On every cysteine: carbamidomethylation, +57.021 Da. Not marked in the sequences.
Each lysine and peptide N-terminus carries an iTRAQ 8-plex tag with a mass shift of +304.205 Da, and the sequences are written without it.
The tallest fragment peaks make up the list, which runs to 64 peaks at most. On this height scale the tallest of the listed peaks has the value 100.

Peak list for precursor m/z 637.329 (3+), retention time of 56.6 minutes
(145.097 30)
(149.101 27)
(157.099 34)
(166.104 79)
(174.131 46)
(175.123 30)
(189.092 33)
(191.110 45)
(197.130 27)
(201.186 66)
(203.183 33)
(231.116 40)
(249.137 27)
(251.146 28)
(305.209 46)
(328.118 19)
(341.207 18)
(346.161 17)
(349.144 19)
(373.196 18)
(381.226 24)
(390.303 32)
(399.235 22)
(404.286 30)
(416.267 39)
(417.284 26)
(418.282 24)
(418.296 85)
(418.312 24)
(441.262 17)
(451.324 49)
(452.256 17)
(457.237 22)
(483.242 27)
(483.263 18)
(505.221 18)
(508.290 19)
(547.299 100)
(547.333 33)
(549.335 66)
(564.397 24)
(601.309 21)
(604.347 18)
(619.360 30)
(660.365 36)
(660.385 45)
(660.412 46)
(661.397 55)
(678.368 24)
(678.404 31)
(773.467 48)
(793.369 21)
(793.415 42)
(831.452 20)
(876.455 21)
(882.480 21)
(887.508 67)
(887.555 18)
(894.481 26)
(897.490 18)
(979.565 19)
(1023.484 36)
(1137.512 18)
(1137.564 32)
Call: LMEDTENLLMQIR
Confidence: 0.99
Theoretical neutral mass: 1908.9956 Da
Explained intensity: 34%
Observed mass: 1908.965 Da
Assignments: 305.209 (tag ion), 390.303 (a1), 399.235 (y3-NH3), 416.267 (y3), 418.296 (b1), 547.299 (y4), 549.335 (b2), 660.365 (b3-H2O), 660.385 (y5), 678.368 (b3), 773.467 (y6), 793.415 (b4), 876.455 (b5-H2O), 887.508 (y7), 1023.484 (b6)

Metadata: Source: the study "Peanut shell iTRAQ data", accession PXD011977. Biological source: Arachis hypogaea. Sample conditions: run type: fraction series; material: shell; extract: high-pH reversed-phase peptide fraction; itraq channels: mixed treatment conditions. Proteins were proteolysed with trypsin. Mass spectrometer used: TripleTOF 5600.